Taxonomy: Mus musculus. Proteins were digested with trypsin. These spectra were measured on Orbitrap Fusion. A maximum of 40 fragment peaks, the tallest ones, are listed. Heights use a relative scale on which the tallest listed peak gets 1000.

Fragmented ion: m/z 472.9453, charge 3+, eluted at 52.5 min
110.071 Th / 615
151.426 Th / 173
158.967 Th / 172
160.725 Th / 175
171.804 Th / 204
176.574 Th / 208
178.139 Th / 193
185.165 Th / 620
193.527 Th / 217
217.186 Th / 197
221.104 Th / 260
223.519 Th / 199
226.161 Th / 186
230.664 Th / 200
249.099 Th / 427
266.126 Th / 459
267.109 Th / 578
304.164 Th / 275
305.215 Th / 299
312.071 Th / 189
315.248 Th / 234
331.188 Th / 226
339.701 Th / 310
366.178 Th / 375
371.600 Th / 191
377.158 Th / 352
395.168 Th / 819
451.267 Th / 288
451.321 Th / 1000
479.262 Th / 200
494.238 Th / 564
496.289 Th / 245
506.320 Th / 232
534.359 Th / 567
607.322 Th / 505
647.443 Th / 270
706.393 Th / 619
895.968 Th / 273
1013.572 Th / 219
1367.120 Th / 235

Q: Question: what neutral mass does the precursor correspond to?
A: That works out to 1415.814 Da: (m/z − 1.00728) × 3.

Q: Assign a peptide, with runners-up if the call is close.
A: IVEHQVLM[Oxidation]K[TMTpro] [95%]

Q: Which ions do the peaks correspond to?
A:
110.071: immonium H
185.165: a2
226.161: y1 2+
304.164: b5 2+
305.215: tag ion
366.178: internal VEH
377.158: internal EHQ-H2O
395.168: internal EHQ
451.267: a4
451.321: y1
479.262: b4
494.238: internal VEHQ
534.359: y2-CH4SO
607.322: b5
647.443: y3-CH4SO
706.393: b6

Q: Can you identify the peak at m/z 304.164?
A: The peak at m/z 304.164 belongs to b5 2+, i.e. the first 5 residues (IVEHQ), charge 2+.